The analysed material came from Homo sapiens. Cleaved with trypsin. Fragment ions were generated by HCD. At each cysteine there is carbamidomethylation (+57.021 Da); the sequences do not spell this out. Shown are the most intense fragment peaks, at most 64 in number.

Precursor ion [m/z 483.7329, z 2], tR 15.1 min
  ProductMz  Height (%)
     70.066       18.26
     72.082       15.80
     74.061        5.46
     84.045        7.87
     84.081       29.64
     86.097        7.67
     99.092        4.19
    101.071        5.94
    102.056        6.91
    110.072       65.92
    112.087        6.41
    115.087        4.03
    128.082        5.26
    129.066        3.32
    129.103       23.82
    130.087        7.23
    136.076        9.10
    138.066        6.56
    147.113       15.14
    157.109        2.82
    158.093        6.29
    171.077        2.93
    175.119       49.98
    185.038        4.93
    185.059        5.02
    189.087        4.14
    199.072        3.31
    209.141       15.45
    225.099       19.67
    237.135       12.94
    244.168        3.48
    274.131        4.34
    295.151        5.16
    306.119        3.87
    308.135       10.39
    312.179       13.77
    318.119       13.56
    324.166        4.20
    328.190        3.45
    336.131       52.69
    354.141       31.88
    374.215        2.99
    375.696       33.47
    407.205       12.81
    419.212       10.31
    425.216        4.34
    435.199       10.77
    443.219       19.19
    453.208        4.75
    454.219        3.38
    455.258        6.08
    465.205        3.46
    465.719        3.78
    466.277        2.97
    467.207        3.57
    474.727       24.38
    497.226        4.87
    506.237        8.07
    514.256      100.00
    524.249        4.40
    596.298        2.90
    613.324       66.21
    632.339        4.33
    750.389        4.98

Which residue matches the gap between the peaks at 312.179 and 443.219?
The distance between the peaks is 131.040, which fits the residue mass of methionine (M), 131.040.

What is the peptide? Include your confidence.
* ESHVAMHR [firm]

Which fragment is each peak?
175.119 = y1 | 312.179 = y2 | 443.219 = y3 | 514.256 = y4 | 613.324 = y5 | 750.389 = y6 | 375.696 = y6^2+ | 419.212 = y7^2+ | 354.141 = b3 | 453.208 = b4 | 524.249 = b5 | 157.109 = y1-18 | 158.093 = y1-17 | 295.151 = y2-17 | 497.226 = y4-17 | 596.298 = y5-17 | 199.072 = b2-18 | 336.131 = b3-18 | 435.199 = b4-18 | 506.237 = b5-18 | 102.056 = a1 | 189.087 = a2 | 425.216 = a4 | 474.727 = prec-18^2+ | 209.141 = int. HV-28 | 225.099 = int. SH | 237.135 = int. HV | 324.166 = int. SHV | 72.082 = immonium V | 84.045 = immonium E-18 | 110.072 = immonium H | 112.087 = immonium R-17

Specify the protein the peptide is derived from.
Integrin alpha-X (ITGAX, P20702), residues 947 to 954.

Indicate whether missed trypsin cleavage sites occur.
None.